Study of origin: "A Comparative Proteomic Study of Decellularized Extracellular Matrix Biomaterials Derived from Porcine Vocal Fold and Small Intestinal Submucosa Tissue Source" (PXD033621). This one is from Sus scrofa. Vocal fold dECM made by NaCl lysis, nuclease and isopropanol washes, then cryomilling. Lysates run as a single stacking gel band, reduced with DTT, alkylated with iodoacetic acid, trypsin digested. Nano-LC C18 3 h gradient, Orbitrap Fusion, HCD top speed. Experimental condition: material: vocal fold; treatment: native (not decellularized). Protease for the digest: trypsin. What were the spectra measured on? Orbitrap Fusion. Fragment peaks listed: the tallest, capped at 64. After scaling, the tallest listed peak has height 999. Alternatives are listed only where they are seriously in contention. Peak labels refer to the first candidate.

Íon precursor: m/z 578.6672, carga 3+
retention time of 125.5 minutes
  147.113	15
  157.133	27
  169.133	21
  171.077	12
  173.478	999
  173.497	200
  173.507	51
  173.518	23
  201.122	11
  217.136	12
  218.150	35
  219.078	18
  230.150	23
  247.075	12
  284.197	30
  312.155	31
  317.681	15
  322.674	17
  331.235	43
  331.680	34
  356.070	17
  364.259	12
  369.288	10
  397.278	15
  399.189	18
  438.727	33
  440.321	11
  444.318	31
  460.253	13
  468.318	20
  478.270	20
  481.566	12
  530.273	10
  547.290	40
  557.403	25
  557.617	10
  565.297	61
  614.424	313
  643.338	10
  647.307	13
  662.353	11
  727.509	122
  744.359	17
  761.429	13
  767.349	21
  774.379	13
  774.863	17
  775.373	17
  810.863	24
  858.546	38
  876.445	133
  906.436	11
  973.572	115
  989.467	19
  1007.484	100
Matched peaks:
* 147.11 = y1
* 201.12 = y2-NH3
* 218.15 = y2
* 219.08 = internal-DM-CO
* 230.15 = b2
* 247.08 = internal-DM
* 284.20 = internal-LGI
* 312.16 = internal-PVD
* 322.67 = b6-H2O++
* 331.24 = y3
* 331.68 = b6++
* 364.26 = y7++
* 397.28 = internal-LGIL
* 399.19 = internal-SPVD
* 438.73 = b8++
* 444.32 = y4
* 460.25 = b4-H2O
* 478.27 = b4
* 547.29 = b5-H2O
* 557.40 = y5
* 565.30 = b5
* 614.42 = y6
* 662.35 = b6
* 727.51 = y7
* 761.43 = b7
* 858.55 = y8
* 876.45 = b8
* 973.57 = y9
* 989.47 = b9-H2O
* 1007.48 = b9
Candidate peptides:
1) TKFTSPVDMLGILLAK: 99%
Formula: C80H136N18O22S; Calculated mass: 1732.9797 Da; Mass error: +0.0 ppm; Bond coverage: 13 of 15; Residues whose order the peaks leave open: T1-K2, F3-T4